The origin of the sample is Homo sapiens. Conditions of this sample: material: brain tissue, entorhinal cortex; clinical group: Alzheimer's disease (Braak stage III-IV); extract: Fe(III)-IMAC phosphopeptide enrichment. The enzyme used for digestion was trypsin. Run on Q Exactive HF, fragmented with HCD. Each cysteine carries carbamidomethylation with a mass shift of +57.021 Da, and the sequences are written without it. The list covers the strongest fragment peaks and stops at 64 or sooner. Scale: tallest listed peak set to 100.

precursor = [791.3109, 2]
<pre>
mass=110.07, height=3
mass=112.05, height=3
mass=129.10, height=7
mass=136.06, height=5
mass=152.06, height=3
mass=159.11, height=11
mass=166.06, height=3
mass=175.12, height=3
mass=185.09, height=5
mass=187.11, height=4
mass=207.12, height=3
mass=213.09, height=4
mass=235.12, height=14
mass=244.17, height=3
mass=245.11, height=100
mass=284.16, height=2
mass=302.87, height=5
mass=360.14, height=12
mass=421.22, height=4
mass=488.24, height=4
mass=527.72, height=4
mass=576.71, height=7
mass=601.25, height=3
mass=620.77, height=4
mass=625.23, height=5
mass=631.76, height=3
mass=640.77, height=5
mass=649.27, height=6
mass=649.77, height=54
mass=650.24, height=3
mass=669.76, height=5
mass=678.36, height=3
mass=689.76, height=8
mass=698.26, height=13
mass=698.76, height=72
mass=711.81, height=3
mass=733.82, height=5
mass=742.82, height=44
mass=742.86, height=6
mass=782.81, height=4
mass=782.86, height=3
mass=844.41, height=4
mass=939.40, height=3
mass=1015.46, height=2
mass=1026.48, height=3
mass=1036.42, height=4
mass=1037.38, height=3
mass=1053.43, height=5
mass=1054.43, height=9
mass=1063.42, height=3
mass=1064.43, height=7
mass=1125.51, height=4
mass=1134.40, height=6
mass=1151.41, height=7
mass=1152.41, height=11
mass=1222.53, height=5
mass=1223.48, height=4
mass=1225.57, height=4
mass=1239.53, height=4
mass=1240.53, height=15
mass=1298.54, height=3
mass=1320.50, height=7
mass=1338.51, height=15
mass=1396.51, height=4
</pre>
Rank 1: SVPHFS[Phospho]DEDKDPE - 99%
PTMs: phosphorylation on S6; Calculated monoisotopic mass: 1580.6032 Da; Organism: Homo sapiens; Stretches of unproven order: S1-V2, F5-D9, P12-E13
Peak identities: [(110.07, "Imm-H"), (159.11, "a2"), (187.11, "b2"), (245.11, "y2"), (284.16, "b3"), (360.14, "y3"), (421.22, "b4"), (488.24, "y4"), (649.27, "y11-H3PO4^2"), (698.26, "y11^2"), (1063.42, "y9-H3PO4"), (1239.53, "b11-H3PO4")]